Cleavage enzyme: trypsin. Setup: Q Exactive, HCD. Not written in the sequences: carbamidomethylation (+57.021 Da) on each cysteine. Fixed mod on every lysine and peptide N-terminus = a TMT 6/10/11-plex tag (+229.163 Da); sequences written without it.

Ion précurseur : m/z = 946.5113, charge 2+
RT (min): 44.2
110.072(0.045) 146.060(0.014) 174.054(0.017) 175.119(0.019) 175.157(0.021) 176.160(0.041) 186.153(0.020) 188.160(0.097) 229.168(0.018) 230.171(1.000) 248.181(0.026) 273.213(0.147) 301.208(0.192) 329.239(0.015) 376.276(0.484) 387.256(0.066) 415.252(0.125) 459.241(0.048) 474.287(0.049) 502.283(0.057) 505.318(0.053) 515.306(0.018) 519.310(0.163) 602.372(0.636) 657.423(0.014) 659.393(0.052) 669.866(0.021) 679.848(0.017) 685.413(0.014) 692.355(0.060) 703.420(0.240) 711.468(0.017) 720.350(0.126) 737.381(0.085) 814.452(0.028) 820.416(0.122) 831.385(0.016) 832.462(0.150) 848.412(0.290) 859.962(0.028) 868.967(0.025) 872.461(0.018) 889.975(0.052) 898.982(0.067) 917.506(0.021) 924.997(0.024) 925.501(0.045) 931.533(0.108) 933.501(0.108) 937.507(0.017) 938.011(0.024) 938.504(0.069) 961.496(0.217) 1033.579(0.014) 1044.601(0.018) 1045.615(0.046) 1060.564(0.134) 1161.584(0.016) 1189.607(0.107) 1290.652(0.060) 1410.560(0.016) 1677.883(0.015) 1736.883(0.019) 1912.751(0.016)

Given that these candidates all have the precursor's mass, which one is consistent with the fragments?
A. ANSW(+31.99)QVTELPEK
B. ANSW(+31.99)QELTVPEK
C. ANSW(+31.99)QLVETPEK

C, which is ANSW(+31.99)QLVETPEK. b and y ions that find a matching peak: 10 for A, 10 for B and 15 for C.

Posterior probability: 0.90
Labelled peaks:
y1+: 376.276
y2+: 505.318
y3+: 602.372
y4+: 703.420
y5+: 832.462
y6+: 931.533
b1+: 301.208
b2+: 415.252
b3+: 502.283
b4+: 720.350
b5+: 848.412
b6+: 961.496
b7+: 1060.564
b8+: 1189.607
b9+: 1290.652
y4-H2O+: 685.413
y5-H2O+: 814.452
b5-NH3+: 831.385
a1+: 273.213
a2+: 387.256
a3+: 474.287
a4+: 692.355
a5+: 820.416
a6+: 933.501
prec-H2O++: 937.507
tag ion: 230.171
prec-H2O++ isotope: 938.011